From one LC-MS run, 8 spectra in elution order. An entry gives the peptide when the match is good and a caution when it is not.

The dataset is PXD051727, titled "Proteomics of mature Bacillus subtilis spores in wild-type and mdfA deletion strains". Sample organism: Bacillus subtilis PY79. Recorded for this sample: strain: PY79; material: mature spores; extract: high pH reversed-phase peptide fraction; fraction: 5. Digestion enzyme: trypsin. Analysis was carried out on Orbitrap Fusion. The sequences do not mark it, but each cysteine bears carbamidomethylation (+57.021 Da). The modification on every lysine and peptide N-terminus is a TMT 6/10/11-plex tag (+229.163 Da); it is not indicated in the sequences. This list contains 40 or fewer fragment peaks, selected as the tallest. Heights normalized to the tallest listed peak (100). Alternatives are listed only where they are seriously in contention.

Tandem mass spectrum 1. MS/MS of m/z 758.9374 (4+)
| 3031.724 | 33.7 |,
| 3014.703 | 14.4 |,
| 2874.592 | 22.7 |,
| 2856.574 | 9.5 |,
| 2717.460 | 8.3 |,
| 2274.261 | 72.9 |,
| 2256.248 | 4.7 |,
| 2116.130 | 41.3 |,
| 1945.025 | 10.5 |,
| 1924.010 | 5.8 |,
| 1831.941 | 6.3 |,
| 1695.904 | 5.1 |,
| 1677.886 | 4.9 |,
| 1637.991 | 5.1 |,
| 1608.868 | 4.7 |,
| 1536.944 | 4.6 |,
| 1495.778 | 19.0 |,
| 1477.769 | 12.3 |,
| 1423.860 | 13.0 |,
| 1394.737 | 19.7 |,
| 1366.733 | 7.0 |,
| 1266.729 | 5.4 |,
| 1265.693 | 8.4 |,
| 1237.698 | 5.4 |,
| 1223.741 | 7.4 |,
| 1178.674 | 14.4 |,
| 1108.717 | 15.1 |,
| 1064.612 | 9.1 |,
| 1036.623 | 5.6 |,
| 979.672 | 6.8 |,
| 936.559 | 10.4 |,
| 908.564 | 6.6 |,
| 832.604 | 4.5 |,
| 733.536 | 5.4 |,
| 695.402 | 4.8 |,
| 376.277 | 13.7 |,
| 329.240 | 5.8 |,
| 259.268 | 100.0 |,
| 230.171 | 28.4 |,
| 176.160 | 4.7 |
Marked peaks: intact tag 230.17, y1 376.28, y2 733.54, y3 832.60, a4 908.56, b4 936.56, y4 979.67, a5 1036.62, b5 1064.61, y5 1108.72, y6 1223.74, a7 1237.70, b7 1265.69, a8 1366.73, b8 1394.74, y8 1423.86, b9-H2O 1477.77, b9 1495.78, y9 1536.94, b10 1608.87, y10 1637.99, b11-H2O 1677.89, b11 1695.90, b13 1924.01, precursor 3031.72
First choice: KYGEQNSETISLDEFVKK with an M+1 precursor
Match probability: 99%
Alternative assignments: none close
Modified residues: only the fixed ones
Formula: C125[13C]16H227N27[15N]4O41
Bond coverage: 13 of 17
From protein: Threonine--tRNA ligase 1 (thrS, P18255)

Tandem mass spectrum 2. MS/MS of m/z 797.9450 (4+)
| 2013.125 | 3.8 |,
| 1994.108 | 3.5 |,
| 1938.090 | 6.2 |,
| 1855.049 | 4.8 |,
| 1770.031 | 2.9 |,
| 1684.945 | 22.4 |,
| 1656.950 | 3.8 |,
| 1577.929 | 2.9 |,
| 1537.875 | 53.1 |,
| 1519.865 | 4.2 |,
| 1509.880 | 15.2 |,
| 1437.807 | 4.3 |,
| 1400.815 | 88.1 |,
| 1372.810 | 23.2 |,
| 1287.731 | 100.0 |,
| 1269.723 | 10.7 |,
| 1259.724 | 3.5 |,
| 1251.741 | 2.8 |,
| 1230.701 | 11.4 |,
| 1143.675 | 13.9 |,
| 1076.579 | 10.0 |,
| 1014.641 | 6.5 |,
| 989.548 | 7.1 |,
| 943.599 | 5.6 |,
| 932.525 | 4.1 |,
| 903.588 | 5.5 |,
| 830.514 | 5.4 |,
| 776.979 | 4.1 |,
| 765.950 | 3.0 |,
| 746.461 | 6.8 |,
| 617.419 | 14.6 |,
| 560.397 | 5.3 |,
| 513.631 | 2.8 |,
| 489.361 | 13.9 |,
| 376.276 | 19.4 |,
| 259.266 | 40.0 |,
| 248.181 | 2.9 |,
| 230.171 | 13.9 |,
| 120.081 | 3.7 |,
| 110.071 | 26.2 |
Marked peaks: immonium H 110.07, immonium F 120.08, intact tag 230.17, y1 376.28, y2 489.36, y3 560.40, y4 617.42, y5 746.46, b3 830.51, y7 932.53, b4 943.60, y8 989.55, b5 1014.64, y9 1076.58, b6 1143.68, b7 1230.70, b8-H2O 1269.72, b8 1287.73, b9 1400.82, a10 1509.88, b10-H2O 1519.87, b10 1537.88, a11 1656.95, b11 1684.95, b13 1855.05, b14-H2O 1938.09, b15 2013.13
First choice: NKELAESGIHFIGTGVSGGEEGALK with an M+1 precursor
Match probability: 99%
Alternative assignments: none close
Modified residues: only the fixed ones
Formula: C132[13C]12H234N33[15N]3O44
Bond coverage: 19 of 24
From protein: 6-phosphogluconate dehydrogenase, NADP(+)-dependent, decarboxylating (gndA, P80859)

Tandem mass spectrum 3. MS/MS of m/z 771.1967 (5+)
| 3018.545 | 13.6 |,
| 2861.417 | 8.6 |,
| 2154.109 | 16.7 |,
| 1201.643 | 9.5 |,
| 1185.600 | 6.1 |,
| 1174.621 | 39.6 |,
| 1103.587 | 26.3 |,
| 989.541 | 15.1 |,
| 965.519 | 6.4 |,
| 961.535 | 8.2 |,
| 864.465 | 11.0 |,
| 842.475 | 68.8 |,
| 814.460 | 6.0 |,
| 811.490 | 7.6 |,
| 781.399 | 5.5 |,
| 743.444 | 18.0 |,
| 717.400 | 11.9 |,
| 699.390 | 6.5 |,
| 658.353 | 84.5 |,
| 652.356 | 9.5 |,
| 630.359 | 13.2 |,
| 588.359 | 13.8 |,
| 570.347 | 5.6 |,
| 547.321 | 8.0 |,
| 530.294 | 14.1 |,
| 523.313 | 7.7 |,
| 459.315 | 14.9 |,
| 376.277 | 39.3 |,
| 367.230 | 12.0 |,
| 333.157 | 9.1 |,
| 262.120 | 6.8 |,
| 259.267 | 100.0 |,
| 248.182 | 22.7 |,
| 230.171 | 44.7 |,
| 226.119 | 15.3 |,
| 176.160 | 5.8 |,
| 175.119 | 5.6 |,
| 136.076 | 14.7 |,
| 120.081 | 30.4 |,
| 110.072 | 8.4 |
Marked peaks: immonium H 110.07, immonium F 120.08, immonium Y 136.08, internal PQ 226.12, intact tag 230.17, internal FN 262.12, internal AFN 333.16, b1 367.23, y1 376.28, y2-CH4SO 459.32, y2 523.31, b2 530.29, y3-CH4SO 588.36, a3 630.36, y3 652.36, b3 658.35, y4-CH4SO 717.40, y4 781.40, internal PQIDK 811.49, b5 842.48, y5-CH4SO 864.47, y6-CH4SO 965.52, b6 989.54, b7 1103.59, b8 1174.62, y8-CH4SO 1185.60
First choice: HYQIAFNAIPQIDKFQDN[Deamidated]GYTFEEM[Oxidation]K
Match probability: 75%
Alternative assignments: anything else - 25%

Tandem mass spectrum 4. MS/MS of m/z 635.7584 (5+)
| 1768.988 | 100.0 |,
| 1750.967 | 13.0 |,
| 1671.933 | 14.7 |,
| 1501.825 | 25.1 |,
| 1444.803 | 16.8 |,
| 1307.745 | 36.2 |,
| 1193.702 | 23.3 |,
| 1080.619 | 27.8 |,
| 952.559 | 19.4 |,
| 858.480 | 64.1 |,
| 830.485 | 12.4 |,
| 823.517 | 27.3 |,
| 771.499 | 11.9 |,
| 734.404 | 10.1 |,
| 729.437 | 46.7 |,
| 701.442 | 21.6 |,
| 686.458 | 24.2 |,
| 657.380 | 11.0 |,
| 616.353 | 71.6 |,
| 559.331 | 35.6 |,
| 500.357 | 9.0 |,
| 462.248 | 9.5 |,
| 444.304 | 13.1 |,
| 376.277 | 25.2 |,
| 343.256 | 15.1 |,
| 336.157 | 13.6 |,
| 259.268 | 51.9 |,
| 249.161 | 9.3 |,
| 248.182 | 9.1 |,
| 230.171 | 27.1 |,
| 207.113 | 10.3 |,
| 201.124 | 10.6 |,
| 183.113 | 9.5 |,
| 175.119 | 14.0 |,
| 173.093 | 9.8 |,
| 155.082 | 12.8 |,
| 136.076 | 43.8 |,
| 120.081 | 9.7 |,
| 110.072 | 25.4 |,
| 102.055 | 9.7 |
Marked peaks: immonium E 102.06, immonium H 110.07, immonium Y 136.08, internal PG 155.08, internal TA 173.09, y1 175.12, internal VT-H2O 183.11, internal VT 201.12, intact tag 230.17, internal TAY 336.16, b1 343.26, b2 444.30, internal PGIGH 462.25, y4 500.36, b3 559.33, b4 616.35, y6 686.46, a5 701.44, b5 729.44, y7 823.52, a6 830.49, b6 858.48, y8 952.56, y9 1080.62, y10 1193.70, y11 1307.75, y12 1444.80, y13 1501.83, y15 1671.93, y16-H2O 1750.97, y16 1768.99
First choice: LTN[Deamidated]GIEVTAYIPGIGHNLQEHSVVLIR with an M+1 precursor
Match probability: 90%
Alternative assignments: none close
Modified residues: deamidation on N3
Formula: C140[13C]4H234N37[15N]O42
Bond coverage: 18 of 26
From protein: Small ribosomal subunit protein uS12 (rpsL, P21472)

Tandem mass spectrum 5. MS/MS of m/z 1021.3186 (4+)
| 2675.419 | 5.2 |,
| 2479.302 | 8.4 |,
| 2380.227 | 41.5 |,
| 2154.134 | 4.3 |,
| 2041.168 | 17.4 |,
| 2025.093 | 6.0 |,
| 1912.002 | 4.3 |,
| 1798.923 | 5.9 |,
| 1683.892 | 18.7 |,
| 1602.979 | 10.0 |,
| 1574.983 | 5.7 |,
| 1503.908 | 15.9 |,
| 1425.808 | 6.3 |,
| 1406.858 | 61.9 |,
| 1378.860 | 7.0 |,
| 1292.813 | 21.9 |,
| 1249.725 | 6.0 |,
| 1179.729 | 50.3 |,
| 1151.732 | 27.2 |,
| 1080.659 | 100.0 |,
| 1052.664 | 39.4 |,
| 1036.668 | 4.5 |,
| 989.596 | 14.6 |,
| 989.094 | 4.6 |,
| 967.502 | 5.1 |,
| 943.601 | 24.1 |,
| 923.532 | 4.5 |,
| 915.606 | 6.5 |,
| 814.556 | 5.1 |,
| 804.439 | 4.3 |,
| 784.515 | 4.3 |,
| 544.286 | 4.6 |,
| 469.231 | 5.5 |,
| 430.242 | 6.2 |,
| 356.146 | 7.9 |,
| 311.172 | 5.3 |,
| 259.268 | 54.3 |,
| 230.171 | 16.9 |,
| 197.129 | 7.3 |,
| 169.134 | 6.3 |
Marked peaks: internal PV-CO 169.13, internal PV 197.13, intact tag 230.17, internal NPV 311.17, internal PEE 356.15, y4 430.24, internal PEEL 469.23, y5 544.29, y7 804.44, b3 814.56, a4 915.61, b4 943.60, y8 967.50, a5 1052.66, b5 1080.66, a6 1151.73, b6 1179.73, b7 1292.81, a8 1378.86, b8 1406.86, y10 1425.81, b9 1503.91, a10 1574.98, b10 1602.98, y12 1683.89, y13 1798.92, y14 1912.00, y15 2025.09, y16 2154.13, y18 2380.23, y19 2479.30, y21 2675.42
First choice: NIKEHVINPVVPEELIDEETKYFINPTGR with an M+1 precursor
Match probability: 99%
Alternative assignments: none close
Modified residues: only the fixed ones
Formula: C177[13C]12H301N42[15N]3O54
Bond coverage: 19 of 28
From protein: S-adenosylmethionine synthase (metK, P54419)

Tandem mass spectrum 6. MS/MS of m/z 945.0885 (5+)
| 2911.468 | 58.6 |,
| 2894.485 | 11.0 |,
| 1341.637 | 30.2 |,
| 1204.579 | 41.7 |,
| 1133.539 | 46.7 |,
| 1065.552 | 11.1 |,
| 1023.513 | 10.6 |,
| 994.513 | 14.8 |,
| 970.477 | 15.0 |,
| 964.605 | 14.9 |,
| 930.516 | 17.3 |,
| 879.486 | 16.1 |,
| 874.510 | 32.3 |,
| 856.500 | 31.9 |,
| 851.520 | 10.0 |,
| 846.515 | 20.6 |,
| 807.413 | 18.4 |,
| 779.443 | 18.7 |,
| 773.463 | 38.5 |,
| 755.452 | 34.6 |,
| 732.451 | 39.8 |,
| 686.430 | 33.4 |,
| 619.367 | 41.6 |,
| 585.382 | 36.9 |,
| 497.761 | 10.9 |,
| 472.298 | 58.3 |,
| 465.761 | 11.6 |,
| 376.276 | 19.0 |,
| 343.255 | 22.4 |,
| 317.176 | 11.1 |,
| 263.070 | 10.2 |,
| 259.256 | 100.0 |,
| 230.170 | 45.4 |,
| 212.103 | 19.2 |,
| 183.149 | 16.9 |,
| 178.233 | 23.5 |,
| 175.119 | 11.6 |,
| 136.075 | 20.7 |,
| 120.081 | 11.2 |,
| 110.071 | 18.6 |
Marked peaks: immonium H 110.07, immonium Y 136.08, y1 175.12, intact tag 230.17, b1 343.26, b2 472.30, b3 585.38, b4 686.43, b5-H2O 755.45, b5 773.46, y6 807.41, a6 846.52, b6-H2O 856.50, b6 874.51, y7 970.48, y8 1133.54, y9 1204.58, y10 1341.64
First choice: LEITSTPN[Deamidated]QDSPLSEGKTPILGLDVWEHAYYLNYQNR
Match probability: 45%
Alternative assignments: LEITSTPNQDSPLSEGKTPILGLDVWEHAYYLNYQNR with an M+1 precursor - 30%; LEITSTPNQ[Deamidated]DSPLSEGKTPILGLDVWEHAYYLNYQNR - 15%
The 1 Da shift has two readings: isotope or deamidation.
From protein: Superoxide dismutase [Mn] (sodA, P54375)

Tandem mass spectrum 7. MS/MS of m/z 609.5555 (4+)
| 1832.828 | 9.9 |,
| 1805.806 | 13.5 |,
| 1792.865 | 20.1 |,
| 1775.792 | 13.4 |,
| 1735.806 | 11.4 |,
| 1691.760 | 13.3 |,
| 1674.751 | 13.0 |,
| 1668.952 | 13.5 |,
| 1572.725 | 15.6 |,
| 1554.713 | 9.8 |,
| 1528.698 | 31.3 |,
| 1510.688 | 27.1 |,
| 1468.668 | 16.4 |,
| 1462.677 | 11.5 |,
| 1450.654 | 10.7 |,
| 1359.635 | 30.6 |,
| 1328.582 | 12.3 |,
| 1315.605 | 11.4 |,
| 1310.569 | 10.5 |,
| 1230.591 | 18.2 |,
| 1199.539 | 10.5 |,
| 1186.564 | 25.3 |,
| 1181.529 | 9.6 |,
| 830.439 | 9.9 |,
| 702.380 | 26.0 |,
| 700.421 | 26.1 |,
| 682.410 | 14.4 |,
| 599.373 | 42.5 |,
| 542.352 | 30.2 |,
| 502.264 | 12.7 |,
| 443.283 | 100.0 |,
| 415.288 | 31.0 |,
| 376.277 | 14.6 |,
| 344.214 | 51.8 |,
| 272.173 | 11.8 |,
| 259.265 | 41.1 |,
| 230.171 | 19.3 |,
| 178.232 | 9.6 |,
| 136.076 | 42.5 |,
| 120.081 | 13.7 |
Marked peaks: immonium F 120.08, immonium Y 136.08, intact tag 230.17, y2 272.17, b1 344.21, a2 415.29, b2 443.28, y4 502.26, b3 542.35, b4 599.37, b5-H2O 682.41, b5 700.42, y6 702.38, y7 830.44, b9 1230.59, b10 1359.64, y12-NH3 1468.67, y13-H2O 1554.71, y13 1572.73
First choice: NVVGTYSIEEFVQSLETPR with a calcium ion in place of two protons (+37.947 Da); the site is not settled
Match probability: 90%
Alternative assignments: none close
From protein: 6-phosphogluconate dehydrogenase, NADP(+)-dependent, decarboxylating (gndA, P80859)

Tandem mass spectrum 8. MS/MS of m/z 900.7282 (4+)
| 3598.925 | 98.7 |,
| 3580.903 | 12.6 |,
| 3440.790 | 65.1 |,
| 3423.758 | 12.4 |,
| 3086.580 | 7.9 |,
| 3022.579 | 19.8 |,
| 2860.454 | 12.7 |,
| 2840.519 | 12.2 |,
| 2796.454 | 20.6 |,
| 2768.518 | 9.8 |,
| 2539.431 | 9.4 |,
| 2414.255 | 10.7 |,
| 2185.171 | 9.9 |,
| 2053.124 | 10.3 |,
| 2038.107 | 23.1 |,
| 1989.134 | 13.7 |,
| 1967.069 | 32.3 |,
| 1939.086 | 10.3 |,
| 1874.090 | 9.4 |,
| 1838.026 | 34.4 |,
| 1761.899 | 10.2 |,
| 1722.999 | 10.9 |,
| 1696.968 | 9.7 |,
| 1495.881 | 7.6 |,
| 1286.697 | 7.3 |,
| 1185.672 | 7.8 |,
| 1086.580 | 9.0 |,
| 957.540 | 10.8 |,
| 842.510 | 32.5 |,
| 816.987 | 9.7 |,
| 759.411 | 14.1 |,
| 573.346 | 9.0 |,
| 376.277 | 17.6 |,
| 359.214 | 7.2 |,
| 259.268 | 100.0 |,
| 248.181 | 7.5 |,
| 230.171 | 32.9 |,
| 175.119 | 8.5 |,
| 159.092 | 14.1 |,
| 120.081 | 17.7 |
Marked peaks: immonium F 120.08, y1 175.12, intact tag 230.17, b1 359.21, b3 573.35, b5 759.41, y4 842.51, y5 957.54, y6 1086.58, y8 1286.70, b12 1495.88, b14 1723.00, y12 1761.90, b15 1838.03, a16 1939.09, b16 1967.07, b17 2038.11, b18 2185.17, y22 2840.52, precursor 3598.93
First choice: ETIAN[Deamidated]TLGRPLVLNDEAFQSIEDYFKR with an M+1 precursor
Match probability: 55%
Alternative assignments: ETIAN[Deamidated]TLGRPLVLNDEAFQ[Deamidated]SIEDYFKR - 30%; anything else - 15%
The 1 Da shift has two readings: isotope or deamidation.
From protein: Putative competence-damage inducible protein (cinA, P46323)